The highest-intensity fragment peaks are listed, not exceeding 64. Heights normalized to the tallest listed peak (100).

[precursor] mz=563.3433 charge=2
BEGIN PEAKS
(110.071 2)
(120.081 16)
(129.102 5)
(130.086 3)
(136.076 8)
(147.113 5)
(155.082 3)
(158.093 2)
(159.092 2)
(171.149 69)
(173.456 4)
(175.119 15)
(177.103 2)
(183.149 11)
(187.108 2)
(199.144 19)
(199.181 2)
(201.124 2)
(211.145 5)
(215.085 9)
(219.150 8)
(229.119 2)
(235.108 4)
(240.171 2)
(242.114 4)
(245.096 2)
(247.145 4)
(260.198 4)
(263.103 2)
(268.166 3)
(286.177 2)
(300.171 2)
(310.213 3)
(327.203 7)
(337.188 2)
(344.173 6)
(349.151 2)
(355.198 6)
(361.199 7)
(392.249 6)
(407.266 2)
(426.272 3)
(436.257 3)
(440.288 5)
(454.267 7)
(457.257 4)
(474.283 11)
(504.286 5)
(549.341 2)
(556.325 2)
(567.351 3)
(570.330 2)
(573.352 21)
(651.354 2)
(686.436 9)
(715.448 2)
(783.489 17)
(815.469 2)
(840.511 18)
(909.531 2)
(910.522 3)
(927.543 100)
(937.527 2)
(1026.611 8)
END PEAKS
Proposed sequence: VVSGPIVLWR - 99%
Modified residues: none
Monoisotopic mass: 1124.6706 Da
Precursor error: +1.3 ppm
Bond coverage: 9 of 9
Organism: Fusobacterium nucleatum
Measured neutral mass: 1124.672 Da
Order taken from the database: none
Explained peaks: 175.119 (y1); 361.199 (y2); 474.283 (y3); 573.352 (y4); 686.436 (y5); 783.489 (y6); 392.249 (y6^2); 840.511 (y7); 927.543 (y8); 1026.611 (y9); 199.144 (b2); 286.177 (b3); 158.093 (y1-17); 344.173 (y2-17); 457.257 (y3-17); 556.325 (y4-17); 909.531 (y8-18); 910.522 (y8-17); 268.166 (b3-18); 171.149 (a2); 155.082 (GP internal); 183.149 (PI-28 internal); 187.108 (VS internal); 211.145 (PI internal); 242.114 (SGP internal); 300.171 (LW internal); 310.213 (PIV internal); 355.198 (SGPI internal); 159.092 (imm W)

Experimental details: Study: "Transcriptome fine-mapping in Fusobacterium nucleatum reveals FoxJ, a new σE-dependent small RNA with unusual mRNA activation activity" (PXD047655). Organism of origin: Fusobacterium nucleatum subsp. nucleatum ATCC 23726. Sample details: strain: ATCC 23726; material: cells; genome: NZ_CP028109.1. Enzyme: trypsin. Tandem mass spectra were obtained on Orbitrap Fusion by means of HCD fragmentation.